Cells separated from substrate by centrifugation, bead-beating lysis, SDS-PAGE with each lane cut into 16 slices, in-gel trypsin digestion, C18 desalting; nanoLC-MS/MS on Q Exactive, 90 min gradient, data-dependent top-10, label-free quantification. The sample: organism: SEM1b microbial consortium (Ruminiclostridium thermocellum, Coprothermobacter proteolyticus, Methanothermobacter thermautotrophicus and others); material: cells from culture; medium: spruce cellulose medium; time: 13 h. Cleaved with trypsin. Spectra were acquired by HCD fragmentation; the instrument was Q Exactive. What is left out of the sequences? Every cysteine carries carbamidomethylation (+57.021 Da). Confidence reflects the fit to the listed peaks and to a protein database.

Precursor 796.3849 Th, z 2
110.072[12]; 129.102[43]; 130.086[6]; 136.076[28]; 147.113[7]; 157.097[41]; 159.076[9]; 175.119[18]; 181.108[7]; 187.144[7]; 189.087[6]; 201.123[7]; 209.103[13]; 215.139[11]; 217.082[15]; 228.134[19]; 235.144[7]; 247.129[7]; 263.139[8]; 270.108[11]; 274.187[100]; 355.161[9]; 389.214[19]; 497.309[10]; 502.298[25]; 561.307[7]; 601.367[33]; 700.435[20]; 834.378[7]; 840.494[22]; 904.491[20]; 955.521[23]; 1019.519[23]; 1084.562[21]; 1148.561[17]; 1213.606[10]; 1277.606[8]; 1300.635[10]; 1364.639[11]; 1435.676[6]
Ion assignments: {"y1+": 175.119, "y2+": 274.187, "y3+": 389.214, "y4+": 502.298, "y5+": 601.367, "y6+": 700.435, "y8+": 904.491, "y9+": 1019.519, "y10+": 1148.561, "y11+": 1277.606, "y12+": 1364.639, "y13+": 1435.676, "b2+": 157.097, "b3+": 228.134, "y8-CH4SO+": 840.494, "y9-CH4SO+": 955.521, "y10-CH4SO+": 1084.562, "y11-CH4SO+": 1213.606, "y12-CH4SO+": 1300.635, "a2+": 129.102, "int. AS": 159.076, "int. SE-CO": 189.087, "int. SE": 217.082}
Hits:
1) GVASEEDGM[Oxidation]VVLDVR - confident, 99%
Modified residues: oxidation on M9 | Calculated monoisotopic mass: 1590.7559 Da | Mass error: -0.4 ppm | Explained intensity: 76% | Source protein: Large ribosomal subunit protein uL15 (rpl15, O26133) | Taxon: Methanothermobacter thermautotrophicus | Residues whose order the peaks leave open: G1-V2, G8-M9